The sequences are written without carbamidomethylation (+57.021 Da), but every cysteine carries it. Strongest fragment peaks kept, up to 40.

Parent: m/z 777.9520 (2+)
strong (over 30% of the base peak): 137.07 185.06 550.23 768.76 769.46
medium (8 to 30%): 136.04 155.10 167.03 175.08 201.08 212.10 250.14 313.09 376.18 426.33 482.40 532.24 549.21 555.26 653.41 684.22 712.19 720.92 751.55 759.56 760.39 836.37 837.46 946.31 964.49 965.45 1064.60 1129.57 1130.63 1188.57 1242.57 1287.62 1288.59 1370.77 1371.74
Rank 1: LK[Label:13C(6)15N(2)]VNELR[Label:13C(6)15N(4)]EELQR[Label:13C(6)15N(4)]
Match confidence: firm
PTMs: a heavy SILAC label on K2, a heavy SILAC label on R7 and a heavy SILAC label on R12
Chemical formula: C47[13C]18H115N11[15N]10O21
Error: +0.7 ppm
Protein match: Heterogeneous nuclear ribonucleoprotein U-like protein 1 (HNRNPUL1, Q9BUJ2)
Organism: Homo sapiens
Precursor neutral mass: 1553.889 Da
Matched peaks: 768.76 (p-H2O^2), 185.06 (y1), 1188.57 (y9-H2O), 1287.62 (y10-H2O), 426.33 (y3), 250.14 (b2), 1242.57 (b10), 482.40 (y7^2), 1370.77 (b11), 555.26 (y4), 313.09 (y2), 684.22 (y5), 1129.57 (b9), 167.03 (y1-H2O), 653.41 (y10^2)

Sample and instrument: Sample: Homo sapiens. For these measurements the instrument was Orbitrap Fusion. Fragments were measured at unit resolution, so match them within 0.5 m/z.